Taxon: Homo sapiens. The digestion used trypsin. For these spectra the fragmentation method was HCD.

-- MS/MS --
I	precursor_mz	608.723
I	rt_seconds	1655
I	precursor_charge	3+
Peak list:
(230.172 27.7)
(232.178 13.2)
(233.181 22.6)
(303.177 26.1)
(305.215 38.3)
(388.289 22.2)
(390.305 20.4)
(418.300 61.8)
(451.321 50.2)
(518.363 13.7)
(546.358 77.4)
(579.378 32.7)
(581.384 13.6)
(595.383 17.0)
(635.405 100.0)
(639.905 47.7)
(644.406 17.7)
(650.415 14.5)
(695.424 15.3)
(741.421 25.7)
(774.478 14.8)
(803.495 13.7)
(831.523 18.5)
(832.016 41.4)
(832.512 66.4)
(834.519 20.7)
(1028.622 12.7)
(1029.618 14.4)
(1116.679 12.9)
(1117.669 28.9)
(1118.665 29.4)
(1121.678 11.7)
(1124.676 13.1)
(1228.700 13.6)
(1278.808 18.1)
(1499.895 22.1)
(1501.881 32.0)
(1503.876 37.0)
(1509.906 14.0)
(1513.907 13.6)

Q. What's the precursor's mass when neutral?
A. (m/z − 1.00728) × 3 = 1823.147 Da.

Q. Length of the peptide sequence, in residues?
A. 8 residues long.

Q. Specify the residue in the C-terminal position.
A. Residue: lysine (K).

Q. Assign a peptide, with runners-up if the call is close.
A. [+304.2071]-LQPNK[+304.2071]PSK[+304.2071]
Match confidence: secure

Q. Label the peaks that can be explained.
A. 305.215: intact tag, 390.305: a1, 418.300: b1, 451.321: y1, 518.363: a2, 546.358: b2, 595.383: b5++, 635.405: y3, 639.905: y6++, 644.406: PNK[+304.2071] internal, 695.424: y7-NH3++, 1278.808: y6